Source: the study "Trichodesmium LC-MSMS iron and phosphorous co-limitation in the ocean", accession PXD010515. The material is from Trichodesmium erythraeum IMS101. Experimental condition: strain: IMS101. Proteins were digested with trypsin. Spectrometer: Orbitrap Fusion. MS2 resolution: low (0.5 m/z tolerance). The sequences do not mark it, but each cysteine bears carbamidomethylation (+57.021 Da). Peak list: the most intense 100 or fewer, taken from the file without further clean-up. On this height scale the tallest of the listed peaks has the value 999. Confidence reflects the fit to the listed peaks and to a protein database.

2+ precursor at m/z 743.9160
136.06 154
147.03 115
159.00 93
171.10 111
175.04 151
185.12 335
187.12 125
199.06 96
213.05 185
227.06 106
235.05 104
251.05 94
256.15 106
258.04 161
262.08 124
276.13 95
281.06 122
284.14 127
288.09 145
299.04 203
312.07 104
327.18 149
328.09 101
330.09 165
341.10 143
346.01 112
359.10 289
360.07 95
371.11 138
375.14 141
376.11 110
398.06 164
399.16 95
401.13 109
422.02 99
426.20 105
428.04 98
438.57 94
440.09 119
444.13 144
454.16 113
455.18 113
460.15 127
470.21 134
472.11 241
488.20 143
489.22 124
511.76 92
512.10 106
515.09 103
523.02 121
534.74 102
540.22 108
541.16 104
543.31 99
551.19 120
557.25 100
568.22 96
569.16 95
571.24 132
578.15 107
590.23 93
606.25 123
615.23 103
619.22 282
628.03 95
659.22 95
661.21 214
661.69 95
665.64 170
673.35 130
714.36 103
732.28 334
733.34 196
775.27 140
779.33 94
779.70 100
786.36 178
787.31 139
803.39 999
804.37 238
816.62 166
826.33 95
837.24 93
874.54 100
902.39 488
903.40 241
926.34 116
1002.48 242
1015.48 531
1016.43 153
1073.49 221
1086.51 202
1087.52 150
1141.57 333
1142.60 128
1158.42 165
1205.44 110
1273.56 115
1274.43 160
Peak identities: 175.04 [y(1) +R]; 376.11 [y(3) +SN]; 489.22 [y(4) +L]; 590.23 [y(5) +T]; 661.21 [y(6) +A]; 732.28 [y(7) +A]; 803.39 [y(8) +A]; 902.39 [y(9) +V]; 1015.48 [y(10) +L]; 1086.51 [y(11) +A]; 330.09 [b(3) +ITD]; 401.13 [b(4) +A]; 472.11 [b(5) +A]; 826.33 [b(9)]; 359.10 [y(3)-NH3]; 312.07 [b(3)-H2O]; 454.16 [b(5)-H2O]; 187.12 [a(2)]; 444.13 [a(5)]; 557.25 [a(6)]; 360.07 [y(3)-NH3 13C]; 733.34 [y(7) 13C]; 804.37 [y(8) 13C]; 903.40 [y(9) 13C]; 1016.43 [y(10) 13C]; 1087.52 [y(11) 13C]
Suggested sequence: ITDAALVAAATLSNR [0.99]
Modifications: none | Cleavages seen: 11 of 14 | Protein match: Chaperone protein ClpB (clpB, Q10YU4) | Location: 386-400 | Organism: Trichodesmium erythraeum | Precursor neutral mass: 1485.817 Da